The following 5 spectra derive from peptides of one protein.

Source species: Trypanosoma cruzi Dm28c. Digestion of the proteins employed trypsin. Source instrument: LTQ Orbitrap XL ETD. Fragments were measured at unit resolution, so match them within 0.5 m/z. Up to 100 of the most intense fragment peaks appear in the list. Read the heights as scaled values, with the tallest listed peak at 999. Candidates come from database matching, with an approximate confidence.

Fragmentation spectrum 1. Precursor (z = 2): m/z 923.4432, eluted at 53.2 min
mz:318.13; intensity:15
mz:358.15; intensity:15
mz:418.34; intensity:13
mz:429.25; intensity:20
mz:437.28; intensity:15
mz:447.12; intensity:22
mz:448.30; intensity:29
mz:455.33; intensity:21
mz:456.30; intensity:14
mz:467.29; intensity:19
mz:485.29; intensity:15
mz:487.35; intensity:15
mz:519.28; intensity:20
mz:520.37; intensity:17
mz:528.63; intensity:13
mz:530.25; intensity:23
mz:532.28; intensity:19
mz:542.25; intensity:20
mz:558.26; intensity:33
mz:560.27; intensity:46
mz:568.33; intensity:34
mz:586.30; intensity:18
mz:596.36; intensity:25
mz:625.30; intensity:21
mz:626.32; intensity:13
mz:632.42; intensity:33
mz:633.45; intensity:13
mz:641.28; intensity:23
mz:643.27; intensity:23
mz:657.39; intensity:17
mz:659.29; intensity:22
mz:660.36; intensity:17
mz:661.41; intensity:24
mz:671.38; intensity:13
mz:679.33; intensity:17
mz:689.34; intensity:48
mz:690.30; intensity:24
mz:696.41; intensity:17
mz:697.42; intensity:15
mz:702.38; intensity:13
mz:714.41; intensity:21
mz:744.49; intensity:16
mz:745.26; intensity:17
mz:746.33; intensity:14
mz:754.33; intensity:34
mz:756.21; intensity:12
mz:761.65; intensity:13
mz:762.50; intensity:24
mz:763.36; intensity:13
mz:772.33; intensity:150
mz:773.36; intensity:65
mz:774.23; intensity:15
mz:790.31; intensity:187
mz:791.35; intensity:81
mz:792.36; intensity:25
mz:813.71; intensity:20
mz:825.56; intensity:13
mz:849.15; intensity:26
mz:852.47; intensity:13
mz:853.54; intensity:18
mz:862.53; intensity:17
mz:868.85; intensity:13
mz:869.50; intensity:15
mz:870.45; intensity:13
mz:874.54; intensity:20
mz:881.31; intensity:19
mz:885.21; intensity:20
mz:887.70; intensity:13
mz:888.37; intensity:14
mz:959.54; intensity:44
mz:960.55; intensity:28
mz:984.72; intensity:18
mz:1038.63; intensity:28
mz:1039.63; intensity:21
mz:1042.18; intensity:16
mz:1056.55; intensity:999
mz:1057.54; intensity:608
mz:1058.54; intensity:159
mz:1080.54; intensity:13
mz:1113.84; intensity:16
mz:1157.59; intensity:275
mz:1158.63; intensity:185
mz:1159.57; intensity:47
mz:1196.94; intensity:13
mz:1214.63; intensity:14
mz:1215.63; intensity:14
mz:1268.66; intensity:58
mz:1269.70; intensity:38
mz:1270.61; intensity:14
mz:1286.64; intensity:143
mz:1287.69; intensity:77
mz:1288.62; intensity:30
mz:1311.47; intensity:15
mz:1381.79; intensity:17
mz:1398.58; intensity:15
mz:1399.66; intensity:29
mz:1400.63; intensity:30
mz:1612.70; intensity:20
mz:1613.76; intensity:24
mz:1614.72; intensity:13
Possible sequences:
- MADELETPPTELADVSK 0.99
Assigned peaks:
448.30,y4
632.42,y6
959.54,y9
1056.55,y10
1157.59,y11
1286.64,y12
1399.66,y13
447.12,b4
560.27,b5
689.34,b6
790.31,b7
1612.70,b15
1038.63,y10-H2O
1268.66,y12-H2O
429.25,b4-H2O
772.33,b7-H2O
661.41,a6
633.45,y6 isotope
690.30,b6 isotope
791.35,b7 isotope
960.55,y9 isotope
1057.54,y10 isotope
1158.63,y11 isotope
1287.69,y12 isotope
1400.63,y13 isotope
1613.76,b15 isotope

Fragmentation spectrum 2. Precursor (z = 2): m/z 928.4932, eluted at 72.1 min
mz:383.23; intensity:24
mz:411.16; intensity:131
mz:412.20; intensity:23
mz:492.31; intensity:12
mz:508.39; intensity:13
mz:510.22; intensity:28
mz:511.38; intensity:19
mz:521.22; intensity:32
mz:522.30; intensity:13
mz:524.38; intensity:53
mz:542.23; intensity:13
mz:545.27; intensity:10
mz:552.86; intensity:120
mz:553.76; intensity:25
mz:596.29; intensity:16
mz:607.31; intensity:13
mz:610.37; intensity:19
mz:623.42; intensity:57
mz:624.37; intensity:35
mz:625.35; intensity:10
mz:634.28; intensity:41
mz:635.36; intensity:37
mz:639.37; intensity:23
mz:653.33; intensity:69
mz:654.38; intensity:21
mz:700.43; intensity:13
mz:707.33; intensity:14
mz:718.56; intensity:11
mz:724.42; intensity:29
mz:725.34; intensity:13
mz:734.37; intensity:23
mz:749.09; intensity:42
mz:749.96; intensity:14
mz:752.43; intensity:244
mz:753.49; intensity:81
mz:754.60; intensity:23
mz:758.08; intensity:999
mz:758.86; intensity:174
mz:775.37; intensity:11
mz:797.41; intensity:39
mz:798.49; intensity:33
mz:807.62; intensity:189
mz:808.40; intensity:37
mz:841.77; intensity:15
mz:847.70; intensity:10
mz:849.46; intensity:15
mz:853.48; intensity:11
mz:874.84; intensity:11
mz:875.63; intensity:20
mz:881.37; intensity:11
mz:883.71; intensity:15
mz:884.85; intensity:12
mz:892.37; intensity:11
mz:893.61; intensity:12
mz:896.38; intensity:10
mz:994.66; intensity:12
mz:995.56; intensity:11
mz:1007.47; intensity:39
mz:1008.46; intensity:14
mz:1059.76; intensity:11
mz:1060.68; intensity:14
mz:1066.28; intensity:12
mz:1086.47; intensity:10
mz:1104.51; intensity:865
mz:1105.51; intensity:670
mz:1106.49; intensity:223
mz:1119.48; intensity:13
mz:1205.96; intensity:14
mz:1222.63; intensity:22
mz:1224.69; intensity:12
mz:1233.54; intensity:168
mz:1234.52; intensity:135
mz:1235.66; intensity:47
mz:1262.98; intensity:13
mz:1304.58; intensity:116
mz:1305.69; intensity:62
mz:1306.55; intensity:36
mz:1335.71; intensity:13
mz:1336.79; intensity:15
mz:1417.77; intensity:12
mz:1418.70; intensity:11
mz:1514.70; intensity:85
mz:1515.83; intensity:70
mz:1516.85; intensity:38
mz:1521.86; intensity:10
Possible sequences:
- IEVPLAEPPLYLWC(+57.02)R 0.99
Assigned peaks:
521.22,y3
634.28,y4
797.41,y5
1007.47,y7
1104.51,y8
552.86,y8++
1233.54,y9
1304.58,y10
1514.70,y12
758.08,y12++
807.62,y13++
623.42,b6
752.43,b7
1222.63,b11
734.37,b7-H2O
411.16,a4
524.38,a5
724.42,a7
522.30,y3 isotope
753.49,b7 isotope
1008.46,y7 isotope
1105.51,y8 isotope
1234.52,y9 isotope
1305.69,y10 isotope
1515.83,y12 isotope

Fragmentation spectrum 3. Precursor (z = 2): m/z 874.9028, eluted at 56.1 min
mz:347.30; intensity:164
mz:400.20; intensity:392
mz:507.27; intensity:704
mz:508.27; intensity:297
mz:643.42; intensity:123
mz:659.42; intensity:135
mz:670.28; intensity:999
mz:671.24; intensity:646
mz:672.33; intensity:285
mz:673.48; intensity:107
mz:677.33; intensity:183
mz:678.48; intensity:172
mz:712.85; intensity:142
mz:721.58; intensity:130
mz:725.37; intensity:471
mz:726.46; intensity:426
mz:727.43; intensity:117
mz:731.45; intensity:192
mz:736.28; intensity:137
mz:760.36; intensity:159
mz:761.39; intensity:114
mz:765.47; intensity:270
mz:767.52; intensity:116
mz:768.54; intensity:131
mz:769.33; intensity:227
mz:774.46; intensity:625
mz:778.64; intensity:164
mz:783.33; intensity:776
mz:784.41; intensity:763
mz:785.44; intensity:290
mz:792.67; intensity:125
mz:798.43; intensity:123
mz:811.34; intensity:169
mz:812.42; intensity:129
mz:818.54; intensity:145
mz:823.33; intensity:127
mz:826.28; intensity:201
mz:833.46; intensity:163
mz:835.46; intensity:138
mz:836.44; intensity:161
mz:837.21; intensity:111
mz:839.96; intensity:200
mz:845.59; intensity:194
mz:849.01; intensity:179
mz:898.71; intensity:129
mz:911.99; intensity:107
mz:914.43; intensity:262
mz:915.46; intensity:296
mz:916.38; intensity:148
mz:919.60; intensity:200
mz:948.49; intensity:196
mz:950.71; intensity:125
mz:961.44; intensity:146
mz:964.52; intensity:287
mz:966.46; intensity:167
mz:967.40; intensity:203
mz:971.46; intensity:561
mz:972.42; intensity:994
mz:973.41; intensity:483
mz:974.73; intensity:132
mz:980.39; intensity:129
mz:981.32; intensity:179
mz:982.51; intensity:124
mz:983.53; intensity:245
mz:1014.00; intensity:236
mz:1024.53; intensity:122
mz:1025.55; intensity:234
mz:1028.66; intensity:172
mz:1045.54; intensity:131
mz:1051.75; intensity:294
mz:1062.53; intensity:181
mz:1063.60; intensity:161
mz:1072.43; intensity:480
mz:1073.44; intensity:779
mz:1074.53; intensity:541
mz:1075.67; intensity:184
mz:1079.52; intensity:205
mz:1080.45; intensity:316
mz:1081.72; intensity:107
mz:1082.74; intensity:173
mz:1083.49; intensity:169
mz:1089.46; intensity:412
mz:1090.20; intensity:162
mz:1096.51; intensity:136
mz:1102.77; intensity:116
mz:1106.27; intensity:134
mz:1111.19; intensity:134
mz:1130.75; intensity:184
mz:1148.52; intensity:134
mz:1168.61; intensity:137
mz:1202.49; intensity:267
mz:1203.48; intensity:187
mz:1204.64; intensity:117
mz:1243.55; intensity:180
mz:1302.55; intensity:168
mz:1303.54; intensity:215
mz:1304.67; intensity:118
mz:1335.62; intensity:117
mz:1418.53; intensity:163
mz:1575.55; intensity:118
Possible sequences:
- IAFDTETGMLYC(+57.02)TAR 0.99
Assigned peaks:
347.30,y3
507.27,y4
670.28,y5
783.33,y6
914.43,y7
971.46,y8
1072.43,y9
1302.55,y11
818.54,y14++
677.33,b6
835.46,b8
966.46,b9
1079.52,b10
760.36,b7-H2O
948.49,b9-H2O
508.27,y4 isotope

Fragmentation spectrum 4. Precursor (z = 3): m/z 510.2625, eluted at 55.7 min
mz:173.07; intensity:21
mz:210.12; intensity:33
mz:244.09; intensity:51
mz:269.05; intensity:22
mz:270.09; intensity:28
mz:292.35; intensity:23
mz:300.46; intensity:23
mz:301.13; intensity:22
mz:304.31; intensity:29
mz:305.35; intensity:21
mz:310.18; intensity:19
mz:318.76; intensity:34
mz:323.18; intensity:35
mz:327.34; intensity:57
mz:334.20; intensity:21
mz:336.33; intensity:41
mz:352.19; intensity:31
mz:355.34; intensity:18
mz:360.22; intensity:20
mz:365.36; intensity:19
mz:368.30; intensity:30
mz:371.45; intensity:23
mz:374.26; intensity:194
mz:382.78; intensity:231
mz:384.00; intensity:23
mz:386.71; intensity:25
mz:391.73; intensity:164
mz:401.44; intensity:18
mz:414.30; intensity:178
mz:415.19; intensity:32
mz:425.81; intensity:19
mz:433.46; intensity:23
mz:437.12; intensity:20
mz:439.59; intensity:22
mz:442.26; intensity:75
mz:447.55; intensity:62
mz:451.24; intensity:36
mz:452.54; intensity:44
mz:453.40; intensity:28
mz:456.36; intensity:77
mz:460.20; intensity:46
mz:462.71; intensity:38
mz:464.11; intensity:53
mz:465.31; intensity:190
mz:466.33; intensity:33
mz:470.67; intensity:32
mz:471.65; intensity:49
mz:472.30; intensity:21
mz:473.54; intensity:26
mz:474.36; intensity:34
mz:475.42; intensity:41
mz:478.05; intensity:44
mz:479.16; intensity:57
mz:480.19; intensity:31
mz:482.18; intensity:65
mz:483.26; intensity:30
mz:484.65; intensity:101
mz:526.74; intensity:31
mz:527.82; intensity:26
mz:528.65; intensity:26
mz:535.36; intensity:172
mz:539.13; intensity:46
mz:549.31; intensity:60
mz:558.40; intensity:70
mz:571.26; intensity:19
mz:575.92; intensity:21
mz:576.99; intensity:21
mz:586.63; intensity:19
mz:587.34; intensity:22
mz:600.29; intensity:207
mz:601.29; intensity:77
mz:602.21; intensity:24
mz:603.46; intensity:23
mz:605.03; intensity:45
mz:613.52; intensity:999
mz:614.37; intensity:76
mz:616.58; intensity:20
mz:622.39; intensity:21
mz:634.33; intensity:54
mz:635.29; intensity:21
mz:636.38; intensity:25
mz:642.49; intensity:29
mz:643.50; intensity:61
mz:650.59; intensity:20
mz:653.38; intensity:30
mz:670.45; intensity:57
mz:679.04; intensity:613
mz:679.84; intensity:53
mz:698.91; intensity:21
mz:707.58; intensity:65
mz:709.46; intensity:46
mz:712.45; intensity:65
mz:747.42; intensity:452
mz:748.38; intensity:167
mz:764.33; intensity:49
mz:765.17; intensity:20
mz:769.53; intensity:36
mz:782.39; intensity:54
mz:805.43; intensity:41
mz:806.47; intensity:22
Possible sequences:
- DGMRPPQFWGLPK 0.99
Assigned peaks:
244.09,y2
414.30,y4
600.29,y5
747.42,y6
374.26,y6++
535.36,y9++
613.52,y10++
679.04,y11++
173.07,b2
460.20,b4
782.39,b7
391.73,b7++
465.31,b8++
382.78,b7-H2O++
415.19,y4 isotope
601.29,y5 isotope
748.38,y6 isotope

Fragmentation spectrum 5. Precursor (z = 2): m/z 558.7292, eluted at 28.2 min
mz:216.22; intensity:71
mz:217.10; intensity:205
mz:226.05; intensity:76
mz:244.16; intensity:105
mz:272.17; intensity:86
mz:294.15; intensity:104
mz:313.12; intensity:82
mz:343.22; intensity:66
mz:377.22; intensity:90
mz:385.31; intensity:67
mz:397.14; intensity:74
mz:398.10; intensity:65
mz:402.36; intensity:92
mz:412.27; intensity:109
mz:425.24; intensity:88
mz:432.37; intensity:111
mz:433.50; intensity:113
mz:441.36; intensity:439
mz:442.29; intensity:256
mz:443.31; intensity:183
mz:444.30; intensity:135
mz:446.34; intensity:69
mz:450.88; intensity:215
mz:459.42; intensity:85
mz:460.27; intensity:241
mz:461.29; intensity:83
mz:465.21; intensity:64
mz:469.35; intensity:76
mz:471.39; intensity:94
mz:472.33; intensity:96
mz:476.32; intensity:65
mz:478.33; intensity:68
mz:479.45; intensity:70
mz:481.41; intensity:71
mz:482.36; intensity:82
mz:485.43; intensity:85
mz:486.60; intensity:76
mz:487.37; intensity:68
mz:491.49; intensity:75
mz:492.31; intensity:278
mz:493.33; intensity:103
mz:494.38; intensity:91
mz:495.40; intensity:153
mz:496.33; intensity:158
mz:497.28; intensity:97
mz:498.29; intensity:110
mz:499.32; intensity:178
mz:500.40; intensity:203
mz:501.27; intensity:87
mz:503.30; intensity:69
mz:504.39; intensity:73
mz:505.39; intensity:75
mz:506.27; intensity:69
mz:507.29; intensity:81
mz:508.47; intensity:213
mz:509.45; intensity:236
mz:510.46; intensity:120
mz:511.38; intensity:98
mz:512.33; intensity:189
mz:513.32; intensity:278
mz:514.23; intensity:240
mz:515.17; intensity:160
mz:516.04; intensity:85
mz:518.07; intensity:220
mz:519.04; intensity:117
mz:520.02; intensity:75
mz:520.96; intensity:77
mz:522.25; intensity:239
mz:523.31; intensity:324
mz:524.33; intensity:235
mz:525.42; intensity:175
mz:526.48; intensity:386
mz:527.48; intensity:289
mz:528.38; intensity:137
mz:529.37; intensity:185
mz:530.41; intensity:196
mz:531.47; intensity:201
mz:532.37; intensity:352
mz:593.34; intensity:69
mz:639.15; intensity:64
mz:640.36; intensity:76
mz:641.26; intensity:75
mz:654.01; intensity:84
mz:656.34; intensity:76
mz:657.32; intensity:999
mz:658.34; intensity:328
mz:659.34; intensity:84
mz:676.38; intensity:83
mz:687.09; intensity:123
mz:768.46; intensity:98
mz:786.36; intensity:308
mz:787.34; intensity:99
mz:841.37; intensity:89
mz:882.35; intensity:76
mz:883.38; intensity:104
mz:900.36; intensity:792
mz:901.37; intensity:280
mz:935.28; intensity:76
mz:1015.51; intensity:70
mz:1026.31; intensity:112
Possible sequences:
- TDNETDFM(+15.99)K 0.99
Assigned peaks:
294.15,y2
441.36,y3
657.32,y5
786.36,y6
900.36,y7
450.88,y7++
1015.51,y8
508.47,y8++
217.10,b2
460.27,b4
640.36,y5-NH3
882.35,y7-H2O
883.38,y7-NH3
313.12,b3-H2O
461.29,b4 isotope
658.34,y5 isotope
787.34,y6 isotope
901.37,y7 isotope

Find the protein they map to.
Uncharacterized protein (TCDM_10537, V5D2Y5).

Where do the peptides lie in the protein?
IAFDTETGMLYCTAR (21-35), TDNETDFMK (132-140), DGMRPPQFWGLPK (152-164), IEVPLAEPPLYLWCR (169-183), MADELETPPTELADVSK (328-344).

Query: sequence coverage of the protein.
They cover 69 of 458 residues (15%).